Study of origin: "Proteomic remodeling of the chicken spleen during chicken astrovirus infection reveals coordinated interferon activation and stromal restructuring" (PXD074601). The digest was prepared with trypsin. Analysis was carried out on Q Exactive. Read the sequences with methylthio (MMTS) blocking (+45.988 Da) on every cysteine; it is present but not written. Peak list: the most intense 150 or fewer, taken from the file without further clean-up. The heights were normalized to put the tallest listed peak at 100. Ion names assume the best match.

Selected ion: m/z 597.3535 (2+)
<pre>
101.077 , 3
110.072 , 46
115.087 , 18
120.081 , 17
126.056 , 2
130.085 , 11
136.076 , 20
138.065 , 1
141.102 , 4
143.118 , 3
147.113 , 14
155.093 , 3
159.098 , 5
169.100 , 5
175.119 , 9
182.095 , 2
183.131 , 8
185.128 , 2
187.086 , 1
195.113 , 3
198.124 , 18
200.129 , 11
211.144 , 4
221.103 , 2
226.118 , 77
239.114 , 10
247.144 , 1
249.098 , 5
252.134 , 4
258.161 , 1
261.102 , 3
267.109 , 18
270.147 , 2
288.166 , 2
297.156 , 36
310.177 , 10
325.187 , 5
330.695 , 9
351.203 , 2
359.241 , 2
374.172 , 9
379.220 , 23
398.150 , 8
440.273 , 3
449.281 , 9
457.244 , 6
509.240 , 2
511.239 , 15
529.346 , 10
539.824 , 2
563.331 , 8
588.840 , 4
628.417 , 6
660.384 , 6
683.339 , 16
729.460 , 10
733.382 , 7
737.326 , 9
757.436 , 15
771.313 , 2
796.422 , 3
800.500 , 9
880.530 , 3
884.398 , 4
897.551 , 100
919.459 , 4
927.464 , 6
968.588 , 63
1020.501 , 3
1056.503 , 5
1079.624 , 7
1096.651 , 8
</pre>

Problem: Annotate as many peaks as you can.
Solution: 175.119 -> y1, 359.241 -> y3, 529.346 -> y5, 628.417 -> y6, 729.460 -> y7, 800.500 -> y8, 897.551 -> y9, 449.281 -> y9^2, 968.588 -> y10, 1096.651 -> y11, 226.118 -> b2, 297.156 -> b3, 880.530 -> y9-17, 440.273 -> y9-18^2, 1079.624 -> y11-17, 539.824 -> y11-18^2, 198.124 -> a2, 588.840 -> precursor-17^2, 185.128 -> internal-LA, 252.134 -> internal-PAT-18, 270.147 -> internal-PAT

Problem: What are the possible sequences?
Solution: PQAPATVGLALR [very strong]